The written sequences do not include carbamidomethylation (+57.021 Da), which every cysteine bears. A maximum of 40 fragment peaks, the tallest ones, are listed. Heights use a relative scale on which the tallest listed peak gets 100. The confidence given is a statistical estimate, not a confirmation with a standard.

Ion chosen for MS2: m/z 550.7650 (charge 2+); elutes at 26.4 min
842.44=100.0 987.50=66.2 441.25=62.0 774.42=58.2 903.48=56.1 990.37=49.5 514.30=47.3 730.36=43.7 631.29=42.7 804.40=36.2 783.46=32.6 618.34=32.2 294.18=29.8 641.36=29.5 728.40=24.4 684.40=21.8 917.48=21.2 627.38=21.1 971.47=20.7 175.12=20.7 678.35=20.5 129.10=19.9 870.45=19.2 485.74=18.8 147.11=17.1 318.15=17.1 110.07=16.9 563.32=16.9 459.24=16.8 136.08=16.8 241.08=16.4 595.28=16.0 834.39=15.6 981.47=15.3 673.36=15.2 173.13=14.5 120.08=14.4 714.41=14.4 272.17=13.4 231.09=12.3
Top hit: EEGGSSIFFK
Chance of being right: 99%
Modifications: none
Chemical formula: C50H73N11O17
Monoisotopic mass: 1099.5186 Da
Precursor error: -2.9 ppm
Share of listed intensity explained: 30%
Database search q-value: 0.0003
Precursor neutral mass: 1099.515 Da
Residues the ladder does not order: S6-I7
Ion assignments: 120.08 (F immonium), 129.10 (y(1)-H2O), 147.11 (y(1)), 231.09 (a(2)), 241.08 (b(2)-H2O), 294.18 (y(2)), 441.25 (y(3)), 641.36 (y(5)), 728.40 (y(6)), 842.44 (y(8)), 971.47 (y(9))

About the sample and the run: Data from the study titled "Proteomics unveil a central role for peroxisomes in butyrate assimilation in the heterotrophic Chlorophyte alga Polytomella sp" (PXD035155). Species of origin: Polytomella sp. SAG 198.80. Recorded for this sample: strain: SAG 198.80; material: cells; medium: HBP medium with butyrate (1 gC/L); time: exponential growth phase. Protein digestion was performed with trypsin. Analysis was carried out on Q Exactive HF.